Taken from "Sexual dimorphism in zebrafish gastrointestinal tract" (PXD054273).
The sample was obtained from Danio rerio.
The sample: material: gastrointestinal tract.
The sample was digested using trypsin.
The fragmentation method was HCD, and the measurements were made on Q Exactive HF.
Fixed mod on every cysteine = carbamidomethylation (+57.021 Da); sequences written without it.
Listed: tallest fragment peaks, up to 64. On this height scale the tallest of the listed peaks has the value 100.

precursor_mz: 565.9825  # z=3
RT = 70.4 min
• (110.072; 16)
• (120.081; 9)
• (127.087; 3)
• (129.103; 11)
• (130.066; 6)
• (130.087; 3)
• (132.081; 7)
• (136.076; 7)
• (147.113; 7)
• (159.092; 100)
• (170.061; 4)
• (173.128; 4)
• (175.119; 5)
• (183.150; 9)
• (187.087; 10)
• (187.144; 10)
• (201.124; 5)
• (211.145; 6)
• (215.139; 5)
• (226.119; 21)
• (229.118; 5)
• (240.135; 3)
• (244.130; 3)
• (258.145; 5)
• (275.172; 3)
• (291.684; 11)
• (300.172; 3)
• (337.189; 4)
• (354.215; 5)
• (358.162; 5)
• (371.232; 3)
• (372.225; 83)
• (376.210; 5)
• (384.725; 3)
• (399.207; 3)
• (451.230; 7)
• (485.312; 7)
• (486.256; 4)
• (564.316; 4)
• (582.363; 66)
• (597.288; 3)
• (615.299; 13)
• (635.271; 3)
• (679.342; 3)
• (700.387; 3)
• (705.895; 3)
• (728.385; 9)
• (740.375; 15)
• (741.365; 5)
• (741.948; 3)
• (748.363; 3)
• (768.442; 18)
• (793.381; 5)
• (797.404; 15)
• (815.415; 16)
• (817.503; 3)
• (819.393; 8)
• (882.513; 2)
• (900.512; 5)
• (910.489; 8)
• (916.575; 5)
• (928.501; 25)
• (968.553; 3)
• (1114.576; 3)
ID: KELDEISLWPLPQK
Est. probability: 0.99
Close rivals: none in contention
Formula: C79H126N18O23
Precursor error: +0.8 ppm
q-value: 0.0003
Source protein: Beta-hexosaminidase (hexb, A0A8M2BJ34)
Position in protein: 30-43
Taxon: Danio rerio
Precursor neutral mass: 1694.926 Da
Peptide ends: one end was not made by the enzyme
Peak annotations:
- 147.113: y1
- 275.172: y2
- 372.225: y3
- 485.312: y4
- 582.363: y5
- 291.684: y5(2+)
- 768.442: y6
- 384.725: y6(2+)
- 968.553: y8
- 258.145: b2
- 371.232: b3
- 486.256: b4
- 615.299: b5
- 728.385: b6
- 815.415: b7
- 928.501: b8
- 1114.576: b9
- 129.103: y1-H2O
- 130.087: y1-NH3
- 354.215: y3-H2O
- 376.210: y6-NH3(2+)
- 240.135: b2-H2O
- 597.288: b5-H2O
- 797.404: b7-H2O
- 399.207: b7-H2O(2+)
- 910.489: b8-H2O
- 700.387: a6
- 173.128: int IS-CO
- 183.150: int PL-CO
- 201.124: int IS
- 211.145: int PL
- 226.119: int PQ
- 229.118: int LD
- 300.172: int LW
- 358.162: int ELD
- 159.092: imm W